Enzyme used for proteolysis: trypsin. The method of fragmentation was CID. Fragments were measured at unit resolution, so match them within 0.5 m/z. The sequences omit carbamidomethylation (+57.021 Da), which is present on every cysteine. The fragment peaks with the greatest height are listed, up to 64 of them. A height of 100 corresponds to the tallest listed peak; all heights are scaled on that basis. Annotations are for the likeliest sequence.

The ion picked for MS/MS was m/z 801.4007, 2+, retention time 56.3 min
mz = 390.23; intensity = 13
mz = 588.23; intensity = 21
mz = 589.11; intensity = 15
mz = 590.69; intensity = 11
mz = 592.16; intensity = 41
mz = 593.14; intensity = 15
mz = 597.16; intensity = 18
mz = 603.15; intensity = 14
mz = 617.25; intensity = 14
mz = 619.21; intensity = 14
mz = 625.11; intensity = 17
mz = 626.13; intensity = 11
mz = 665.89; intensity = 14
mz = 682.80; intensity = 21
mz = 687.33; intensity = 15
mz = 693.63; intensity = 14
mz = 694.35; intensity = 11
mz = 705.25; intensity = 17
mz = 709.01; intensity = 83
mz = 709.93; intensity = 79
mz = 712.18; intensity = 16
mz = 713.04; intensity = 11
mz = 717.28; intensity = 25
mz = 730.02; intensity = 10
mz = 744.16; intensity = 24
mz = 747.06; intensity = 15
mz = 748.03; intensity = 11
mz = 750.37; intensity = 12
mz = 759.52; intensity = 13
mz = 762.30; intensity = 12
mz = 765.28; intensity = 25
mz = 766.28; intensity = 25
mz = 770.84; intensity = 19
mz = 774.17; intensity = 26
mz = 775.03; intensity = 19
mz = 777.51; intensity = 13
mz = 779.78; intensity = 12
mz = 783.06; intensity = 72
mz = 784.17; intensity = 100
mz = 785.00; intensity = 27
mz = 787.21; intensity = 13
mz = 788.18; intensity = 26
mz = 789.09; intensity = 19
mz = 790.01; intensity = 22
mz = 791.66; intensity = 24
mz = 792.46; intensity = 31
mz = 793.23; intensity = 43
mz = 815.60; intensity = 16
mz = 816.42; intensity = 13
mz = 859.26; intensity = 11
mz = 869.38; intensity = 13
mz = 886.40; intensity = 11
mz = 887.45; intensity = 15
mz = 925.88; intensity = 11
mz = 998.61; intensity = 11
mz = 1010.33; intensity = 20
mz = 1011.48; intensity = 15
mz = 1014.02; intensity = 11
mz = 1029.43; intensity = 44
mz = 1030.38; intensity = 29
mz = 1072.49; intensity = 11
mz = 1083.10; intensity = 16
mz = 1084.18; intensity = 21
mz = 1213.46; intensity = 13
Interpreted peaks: 784.17 [b7+], 709.01 [y13++], 1029.43 [y10+], 793.23 [parent-NH3++], 592.16 [y6+], 792.46 [parent-H2O++], 1030.38 [y10+ isotope], 785.00 [b7+ isotope], 1010.33 [b9+], 705.25 [y7+], 1011.48 [b9+ isotope], 593.14 [y6+ isotope], 1213.46 [y12-H2O+]
Rank 1: AIWSDPNLIGSGESR, probable
Mods: none
Molecular formula: C69H108N20O24
Cleavages seen: 5 of 14
Precursor neutral mass: 1600.787 Da
Residues whose order the peaks leave open: A1-I2, W3-D5, P6-N7, G10-R15